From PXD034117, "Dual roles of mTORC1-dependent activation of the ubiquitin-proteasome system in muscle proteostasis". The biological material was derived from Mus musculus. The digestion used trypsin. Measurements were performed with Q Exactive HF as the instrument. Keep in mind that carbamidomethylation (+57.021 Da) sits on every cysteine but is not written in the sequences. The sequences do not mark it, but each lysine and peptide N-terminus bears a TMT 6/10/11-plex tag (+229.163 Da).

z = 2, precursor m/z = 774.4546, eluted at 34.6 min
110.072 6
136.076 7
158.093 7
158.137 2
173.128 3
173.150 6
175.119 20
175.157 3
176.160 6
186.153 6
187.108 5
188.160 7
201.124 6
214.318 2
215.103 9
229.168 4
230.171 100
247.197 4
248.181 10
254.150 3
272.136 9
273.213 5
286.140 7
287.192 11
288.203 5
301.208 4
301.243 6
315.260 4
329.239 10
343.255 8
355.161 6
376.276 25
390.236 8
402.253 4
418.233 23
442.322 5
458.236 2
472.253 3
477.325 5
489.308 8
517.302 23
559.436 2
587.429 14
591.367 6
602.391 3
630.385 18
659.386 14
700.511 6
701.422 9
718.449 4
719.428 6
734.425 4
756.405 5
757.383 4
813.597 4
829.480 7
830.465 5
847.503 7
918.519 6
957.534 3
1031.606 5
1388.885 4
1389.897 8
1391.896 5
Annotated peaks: {"cleaved tag": 230.17, "b1": 287.19, "y1": 376.28, "a2": 390.24, "b2": 418.23, "y2": 477.33, "a3": 489.31, "b3": 517.30, "y3": 591.37, "a4": 602.39, "b4": 630.39, "b5": 701.42, "y4": 719.43, "b6": 829.48, "y5-NH3": 830.47, "y6": 918.52, "b7": 957.53, "y7": 1031.61}
Candidates, best first:
* GMVLAQQNTK (0.99)
Modifications: only the fixed ones
Chemical formula: C61[13C]8H120N16[15N]2O19S
Calculated mass: 1546.8907 Da
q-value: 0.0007
Peptide ends: one end was not made by the enzyme
Order taken from the database: none